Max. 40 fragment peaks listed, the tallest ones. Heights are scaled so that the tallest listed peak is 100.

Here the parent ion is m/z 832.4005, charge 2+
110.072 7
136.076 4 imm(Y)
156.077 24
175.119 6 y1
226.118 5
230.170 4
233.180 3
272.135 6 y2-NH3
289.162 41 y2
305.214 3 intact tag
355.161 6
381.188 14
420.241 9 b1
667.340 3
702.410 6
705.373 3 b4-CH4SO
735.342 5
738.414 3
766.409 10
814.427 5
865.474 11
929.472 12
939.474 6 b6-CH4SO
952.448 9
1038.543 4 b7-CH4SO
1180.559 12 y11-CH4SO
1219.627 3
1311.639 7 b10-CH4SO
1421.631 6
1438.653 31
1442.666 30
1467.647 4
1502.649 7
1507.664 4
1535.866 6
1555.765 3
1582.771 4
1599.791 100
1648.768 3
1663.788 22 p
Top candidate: [+304.2071]-DTTM[+15.9949]YAVSADNR
Match confidence: 80%
Measured neutral mass: 1662.786 Da

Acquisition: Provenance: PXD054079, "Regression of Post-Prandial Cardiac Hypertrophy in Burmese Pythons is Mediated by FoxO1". The sample is from Python bivittatus. Experimental condition: material: heart ventricle tissue; mixed: pooled feeding timepoints (TMT multiplex). enzyme=trypsin. The mass spectrometer used for acquisition was Q Exactive HF-X. Charge deconvolution was applied to those fragments whose charge was readable.